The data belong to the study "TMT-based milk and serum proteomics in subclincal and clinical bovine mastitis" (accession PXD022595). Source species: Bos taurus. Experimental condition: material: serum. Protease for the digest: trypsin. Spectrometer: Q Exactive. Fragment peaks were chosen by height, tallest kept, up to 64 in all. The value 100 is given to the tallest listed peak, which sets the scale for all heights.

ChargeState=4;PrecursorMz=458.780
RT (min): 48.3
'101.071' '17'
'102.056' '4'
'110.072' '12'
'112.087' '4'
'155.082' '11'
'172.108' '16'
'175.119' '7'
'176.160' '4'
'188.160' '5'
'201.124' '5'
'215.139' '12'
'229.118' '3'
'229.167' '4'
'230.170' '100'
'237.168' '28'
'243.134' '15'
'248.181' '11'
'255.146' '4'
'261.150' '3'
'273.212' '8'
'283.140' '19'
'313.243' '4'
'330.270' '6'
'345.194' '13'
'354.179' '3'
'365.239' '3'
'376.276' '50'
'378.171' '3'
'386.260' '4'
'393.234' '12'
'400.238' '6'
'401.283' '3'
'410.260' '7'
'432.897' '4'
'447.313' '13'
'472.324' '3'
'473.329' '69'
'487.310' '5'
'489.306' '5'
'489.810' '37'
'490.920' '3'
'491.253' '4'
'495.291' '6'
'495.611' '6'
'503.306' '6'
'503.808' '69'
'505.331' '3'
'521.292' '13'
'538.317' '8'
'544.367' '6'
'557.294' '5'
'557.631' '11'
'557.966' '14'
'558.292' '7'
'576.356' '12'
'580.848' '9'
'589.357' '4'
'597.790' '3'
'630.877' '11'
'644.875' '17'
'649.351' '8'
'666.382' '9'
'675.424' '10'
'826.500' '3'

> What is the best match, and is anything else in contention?
(tmt)-YQQK(tmt)PGQAPK(tmt)
Probability: 99%

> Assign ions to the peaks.
230.170  tag ion
473.329  y2
503.808  b4^2
376.276  y1
237.168  y2^2
283.140  internal PGQ
101.071  immonium Q
644.875  b7^2
521.292  b2
393.234  b1
580.848  b6^2
649.351  b3
544.367  y3
495.291  b4-NH3^2
354.179  internal PGQA
826.500  y6
365.239  a1

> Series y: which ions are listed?
y1, y2, y3 and y6.

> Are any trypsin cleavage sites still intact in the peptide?
No missed sites.

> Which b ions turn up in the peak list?
b1, b2, b3, b4, b6 and b7.